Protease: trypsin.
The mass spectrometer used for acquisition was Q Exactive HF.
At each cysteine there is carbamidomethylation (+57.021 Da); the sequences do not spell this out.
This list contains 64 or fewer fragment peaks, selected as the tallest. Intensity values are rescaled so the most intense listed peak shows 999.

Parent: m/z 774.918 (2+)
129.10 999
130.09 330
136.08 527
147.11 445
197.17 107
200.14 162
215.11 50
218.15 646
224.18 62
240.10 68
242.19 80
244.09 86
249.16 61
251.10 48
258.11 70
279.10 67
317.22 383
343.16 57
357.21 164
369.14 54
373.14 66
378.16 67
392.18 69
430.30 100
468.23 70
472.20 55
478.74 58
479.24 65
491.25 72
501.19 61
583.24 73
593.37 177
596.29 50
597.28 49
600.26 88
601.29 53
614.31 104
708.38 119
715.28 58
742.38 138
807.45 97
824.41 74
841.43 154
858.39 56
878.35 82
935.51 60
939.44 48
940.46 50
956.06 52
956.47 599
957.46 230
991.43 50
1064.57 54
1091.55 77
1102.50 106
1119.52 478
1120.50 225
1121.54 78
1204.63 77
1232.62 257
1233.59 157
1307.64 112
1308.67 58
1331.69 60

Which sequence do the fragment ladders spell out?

The precursor at m/z 774.918 with charge 2+ has a neutral mass of 1547.821 Da.

From the C-terminus, the y series, with water plus one proton (19.018) as its origin:
y1 147.11: +128.09 = K
y2 218.15: +71.04 = A
y3 317.22: +99.07 = V
y4 430.30: +113.08 = L/I
y5 593.37: +163.07 = Y
y6 708.38: +115.01 = D
y7 807.45: +99.07 = V
y8 935.51: +128.06 = Q
y? 1307.64: +372.13 = an unassigned stretch
Subtract the last y ion from the whole peptide (MH+): 241.19 = tentatively K + L/I, order unknown

The b series goes from the N-terminus, and its starting value is a proton (1.007):
b2 242.19: +241.18 = tentatively K + L/I, order unknown
b3 357.21: +115.02 = D
b5 614.31: +257.10 = tentatively A + W, or C(+57.02) + P, or E + Q, order unknown
b6 742.38: +128.07 = Q
b8 956.47: +214.09 = tentatively D + V, order unknown
b9 1119.52: +163.05 = Y
b10 1232.62: +113.10 = L/I
b11 1331.69: +99.07 = V
MH+ minus water minus the last b ion: 199.13 = tentatively A + K, order unknown

That gives [gap 241.18]D[gap 257.10]QVDYLVAK; these steps do not settle the rest. Any L could be I.

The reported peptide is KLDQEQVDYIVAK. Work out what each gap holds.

241.18: KL, 241.179 by calculation
257.10: QE, 257.101 by calculation
Its calculated mass is 1547.820 Da, and the precursor gives 1547.821.

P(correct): 99%
Peak assignments: y(1)-H2O (129.10), y(1)-NH3 (130.09), immonium Y (136.08), y(1) (147.11), y(2)-H2O (200.14), y(2) (218.15), b(2)-H2O (224.18), int. QE-H2O (240.10), b(2) (242.19), int. DQ (244.09), int. QE (258.11), int. DY (279.10), y(3) (317.22), int. QVD (343.16), b(3) (357.21), int. DQE (373.14), int. VDY (378.16), int. DYI (392.18), y(4) (430.30), int. EQVD (472.20), b(8)²⁺ (478.74), b(8)²⁺ M+1 (479.24), y(5) (593.37), b(5)-H2O (596.29), b(5)-NH3 (597.28), b(5) (614.31), y(6) (708.38), b(6) (742.38), y(7) (807.45), b(7)-NH3 (824.41), b(7) (841.43), y(8) (935.51), b(8)-NH3 (939.44), b(8) (956.47), y(9) (1064.57), b(9)-NH3 (1102.50), b(9) (1119.52), b(10) (1232.62), y(11) (1307.64), b(11) (1331.69)